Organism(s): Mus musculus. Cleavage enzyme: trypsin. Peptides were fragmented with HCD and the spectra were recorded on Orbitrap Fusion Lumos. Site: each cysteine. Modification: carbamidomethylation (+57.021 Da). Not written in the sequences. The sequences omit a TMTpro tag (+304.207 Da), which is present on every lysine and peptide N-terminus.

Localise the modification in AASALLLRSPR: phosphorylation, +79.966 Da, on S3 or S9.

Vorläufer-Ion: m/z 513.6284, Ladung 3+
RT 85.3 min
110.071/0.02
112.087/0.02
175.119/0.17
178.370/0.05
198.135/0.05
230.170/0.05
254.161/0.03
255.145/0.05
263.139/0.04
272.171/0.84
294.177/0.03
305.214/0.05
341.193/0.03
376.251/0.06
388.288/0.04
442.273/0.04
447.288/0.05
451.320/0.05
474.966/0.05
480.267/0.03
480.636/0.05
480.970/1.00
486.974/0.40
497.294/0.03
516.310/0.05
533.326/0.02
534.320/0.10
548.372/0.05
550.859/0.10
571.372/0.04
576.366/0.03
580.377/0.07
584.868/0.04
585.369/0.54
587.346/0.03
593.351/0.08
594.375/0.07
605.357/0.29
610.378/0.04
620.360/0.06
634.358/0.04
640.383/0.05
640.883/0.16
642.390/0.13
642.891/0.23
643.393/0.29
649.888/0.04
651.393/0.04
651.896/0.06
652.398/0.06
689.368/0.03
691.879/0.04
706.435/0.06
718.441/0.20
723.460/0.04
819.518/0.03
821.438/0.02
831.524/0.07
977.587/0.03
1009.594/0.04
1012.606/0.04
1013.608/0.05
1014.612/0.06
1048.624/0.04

What is seen for b8(2+) at 550.859, b4 at 605.357 and b5 at 718.441 fits S9 and does not fit S3. The modification sits at S9, so the peptide is AASALLLRS(ph)PR.

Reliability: 99%
Peak assignments: imm R-NH3 at 112.09; y1 at 175.12; y2-H2O at 254.16; y2-NH3 at 255.15; y2 at 272.17; whole tag at 305.21; y3-H3PO4 at 341.19; b1 at 376.25; b2 at 447.29; precursor-H3PO4(3+) at 480.97; y4-H3PO4 at 497.29; b3-H2O at 516.31; y10-H3PO4(2+) at 533.33; b3 at 534.32; b8(2+) at 550.86; b9-H3PO4(2+) at 585.37; b4-H2O at 587.35; b4 at 605.36; y5-H3PO4 at 610.38; b9(2+) at 634.36; b5 at 718.44; y6-H3PO4 at 723.46; y6 at 821.44; b6 at 831.52